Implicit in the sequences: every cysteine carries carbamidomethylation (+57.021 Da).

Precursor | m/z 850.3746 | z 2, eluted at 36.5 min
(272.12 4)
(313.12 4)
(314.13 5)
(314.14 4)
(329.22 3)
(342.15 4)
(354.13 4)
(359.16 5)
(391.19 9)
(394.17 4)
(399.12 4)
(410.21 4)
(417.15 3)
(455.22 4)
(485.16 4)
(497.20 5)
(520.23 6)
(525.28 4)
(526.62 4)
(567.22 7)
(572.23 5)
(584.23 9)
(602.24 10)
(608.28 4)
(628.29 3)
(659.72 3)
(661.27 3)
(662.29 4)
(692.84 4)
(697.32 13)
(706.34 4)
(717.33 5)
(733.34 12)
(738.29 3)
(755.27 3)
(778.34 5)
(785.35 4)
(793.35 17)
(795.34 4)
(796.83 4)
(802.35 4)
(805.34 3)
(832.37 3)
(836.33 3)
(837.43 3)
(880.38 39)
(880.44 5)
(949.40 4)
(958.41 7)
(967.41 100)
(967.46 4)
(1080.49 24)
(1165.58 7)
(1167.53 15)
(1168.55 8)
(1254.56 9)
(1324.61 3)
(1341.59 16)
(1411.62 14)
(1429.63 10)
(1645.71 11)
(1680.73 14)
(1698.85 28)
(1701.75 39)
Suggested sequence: VDGSSSSISSSWEESR (99%)
Molecular formula: C68H106N20O31
Calculated monoisotopic mass: 1698.7333 Da
Mass error: +0.8 ppm
Share of listed intensity explained: 50%
Backbone bonds with an ion: 10 of 15
Source protein: Ig-like domain-containing protein (A0A8D0AJ88)
Protein positions: 27-42
Observed mass: 1698.735 Da
Peak identities:
m/z 272.12: b3
m/z 359.16: b4
m/z 391.19: y3
m/z 520.23: y4
m/z 602.24: b7-H2O
m/z 662.29: y12-H2O++
m/z 733.34: b8
m/z 793.35: y6
m/z 802.35: b9-H2O
m/z 880.38: y7
m/z 949.40: y8-H2O
m/z 967.41: y8
m/z 1080.49: y9
m/z 1167.53: y10
m/z 1254.56: y11
m/z 1341.59: y12
m/z 1411.62: y13-NH3

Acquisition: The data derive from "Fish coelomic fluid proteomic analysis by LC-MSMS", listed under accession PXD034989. Protease used: trypsin. MS/MS acquired on timsTOF Pro.